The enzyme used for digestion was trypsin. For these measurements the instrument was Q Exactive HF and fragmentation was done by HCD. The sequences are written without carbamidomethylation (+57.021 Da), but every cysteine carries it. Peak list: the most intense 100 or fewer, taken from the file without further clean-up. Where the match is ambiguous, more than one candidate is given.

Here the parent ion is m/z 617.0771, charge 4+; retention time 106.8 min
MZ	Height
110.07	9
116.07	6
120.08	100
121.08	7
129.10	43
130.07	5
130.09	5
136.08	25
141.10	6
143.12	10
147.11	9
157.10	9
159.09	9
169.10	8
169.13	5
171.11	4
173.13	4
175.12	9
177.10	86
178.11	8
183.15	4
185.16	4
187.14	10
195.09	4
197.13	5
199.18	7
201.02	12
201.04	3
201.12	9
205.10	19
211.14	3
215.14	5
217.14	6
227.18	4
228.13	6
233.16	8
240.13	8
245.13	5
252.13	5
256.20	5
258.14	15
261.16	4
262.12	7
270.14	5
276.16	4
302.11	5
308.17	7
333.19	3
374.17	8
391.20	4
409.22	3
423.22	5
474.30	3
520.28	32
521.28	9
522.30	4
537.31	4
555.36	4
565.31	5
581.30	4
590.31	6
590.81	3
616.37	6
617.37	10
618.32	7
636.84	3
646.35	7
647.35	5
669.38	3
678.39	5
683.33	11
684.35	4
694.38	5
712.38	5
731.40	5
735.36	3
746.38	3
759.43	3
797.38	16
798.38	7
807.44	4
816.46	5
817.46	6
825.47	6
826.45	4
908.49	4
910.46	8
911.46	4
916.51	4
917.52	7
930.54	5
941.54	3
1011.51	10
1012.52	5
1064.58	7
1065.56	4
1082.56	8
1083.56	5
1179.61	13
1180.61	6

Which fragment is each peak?
147.11,y1
276.16,y2
423.22,y3
520.28,y4
683.33,y5
797.38,y6
910.46,y7
1011.51,y8
1082.56,y9
1179.61,y10
590.31,y10^2+
205.10,b2
262.12,b3
129.10,y1-H2O
130.09,y1-NH3
258.14,y2-H2O
581.30,y10-H2O^2+
908.49,y15-H2O^2+
826.45,b16-NH3^2+
177.10,a2
141.10,internal-PA-CO
143.12,internal-LG-CO
157.10,internal-GV
169.10,internal-PA
171.11,internal-LG
173.13,internal-VT-CO
187.14,internal-TL-CO
195.09,internal-GH
197.13,internal-TL-H2O
201.12,internal-VT
215.14,internal-TL
217.14,internal-PF-CO
228.13,internal-IN
233.16,internal-IF-CO
245.13,internal-PF
252.13,internal-PAT-H2O
261.16,internal-IF
270.14,internal-PAT
308.17,internal-LGH
374.17,internal-PFE
391.20,internal-INY
409.22,internal-TLGH
110.07,imm. H
120.08,imm. F
136.08,imm. Y
121.08,imm. F 13C
178.11,a2 13C
521.28,y4 13C
590.81,y10^2+ 13C
798.38,y6 13C
911.46,y7 13C
1012.52,y8 13C
1083.56,y9 13C
1180.61,y10 13C

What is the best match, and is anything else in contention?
{"GFGVTLGHIFKEPATINYPFEK": "99%"}

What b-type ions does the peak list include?
b2 and b3.